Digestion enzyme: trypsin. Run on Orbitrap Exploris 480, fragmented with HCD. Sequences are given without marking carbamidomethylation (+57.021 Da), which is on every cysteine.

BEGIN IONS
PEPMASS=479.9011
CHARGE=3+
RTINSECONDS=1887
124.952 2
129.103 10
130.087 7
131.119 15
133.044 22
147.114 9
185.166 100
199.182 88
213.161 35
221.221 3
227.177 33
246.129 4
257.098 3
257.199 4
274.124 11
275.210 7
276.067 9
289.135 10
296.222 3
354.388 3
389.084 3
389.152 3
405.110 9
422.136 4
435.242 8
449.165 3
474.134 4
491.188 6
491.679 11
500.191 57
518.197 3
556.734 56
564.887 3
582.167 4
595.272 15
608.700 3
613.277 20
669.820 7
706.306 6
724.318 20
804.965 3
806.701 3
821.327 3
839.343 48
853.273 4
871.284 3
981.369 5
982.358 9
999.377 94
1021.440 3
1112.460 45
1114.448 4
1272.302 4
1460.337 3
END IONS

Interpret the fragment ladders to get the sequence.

In neutral form, the 3+ precursor at m/z 479.9011 has a mass of 1436.681 Da.

In the y series, reading runs from the C-terminus and begins at water plus a proton (19.018):
y1 147.114: +128.096 = K
y2 275.210: +128.096 = K
y3 435.242: +160.032 = C(+57.02)
y4 595.272: +160.030 = C(+57.02)
y5 724.318: +129.046 = E
y6 839.343: +115.025 = D
y7 999.377: +160.034 = C(+57.02)
y8 1112.460: +113.083 = L/I
Last y -> MH+ (whole peptide): 325.23 = residues left unassigned

These steps get as far as [325.23 Da]LCDECCKK, leaving the gaps open. L = Leu or Ile.

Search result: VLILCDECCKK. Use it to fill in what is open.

325.23 = VLI (calculated 325.237)
Calculated mass 1436.683 Da; observed 1436.681 Da.

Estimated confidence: confident
Ion assignments:
* 129.103 = y1-18
* 130.087 = y1-17
* 133.044 = C(cam) immonium
* 147.114 = y1
* 185.166 = a2
* 199.182 = int LI-28
* 213.161 = b2
* 227.177 = int LI
* 246.129 = int LC-28
* 257.199 = y2-18
* 274.124 = int LC
* 275.210 = y2
* 276.067 = int CD
* 289.135 = int CK
* 389.152 = int LCD
* 405.110 = int CDE
* 435.242 = y3
* 449.165 = int CCK
* 491.188 = y7-18^2+
* 491.679 = y7-17^2+
* 500.191 = y7^2+
* 518.197 = int LCDE
* 556.734 = y8^2+
* 595.272 = y4
* 613.277 = y9^2+
* 669.820 = y10^2+
* 706.306 = y5-18
* 724.318 = y5
* 821.327 = y6-18
* 839.343 = y6
* 981.369 = y7-18
* 982.358 = y7-17
* 999.377 = y7
* 1112.460 = y8